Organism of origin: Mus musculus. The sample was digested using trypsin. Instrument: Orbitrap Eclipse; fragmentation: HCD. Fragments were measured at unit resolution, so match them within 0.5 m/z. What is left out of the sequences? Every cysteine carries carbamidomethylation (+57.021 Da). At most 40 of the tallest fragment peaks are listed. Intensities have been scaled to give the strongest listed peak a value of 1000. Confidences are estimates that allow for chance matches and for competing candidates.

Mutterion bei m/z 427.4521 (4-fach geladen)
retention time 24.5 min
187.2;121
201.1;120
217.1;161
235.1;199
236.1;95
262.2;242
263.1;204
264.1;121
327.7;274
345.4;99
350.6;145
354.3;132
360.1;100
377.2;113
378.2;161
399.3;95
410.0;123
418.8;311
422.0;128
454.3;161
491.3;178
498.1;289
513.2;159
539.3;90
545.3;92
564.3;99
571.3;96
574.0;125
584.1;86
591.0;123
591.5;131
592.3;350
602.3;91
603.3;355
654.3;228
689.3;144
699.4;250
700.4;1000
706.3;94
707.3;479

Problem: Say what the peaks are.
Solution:
262.2,y2 +SR
399.3,y3 +H
513.2,y4 +N
707.3,y6 +GH
354.3,y6++
418.8,y7++ +E
454.3,y8++ +A
498.1,y9++ +S
378.2,b3 +YTL
689.3,y6-H2O

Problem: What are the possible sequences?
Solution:
1. YTLFSTSAEGHNHSR, 99%

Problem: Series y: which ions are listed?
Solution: y2, y3, y4, y6, y7, y8 and y9.

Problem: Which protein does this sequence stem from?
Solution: Gem-associated protein 5 (Gemin5, Q8BX17), residues 321 to 335.

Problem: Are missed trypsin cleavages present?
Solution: There are none.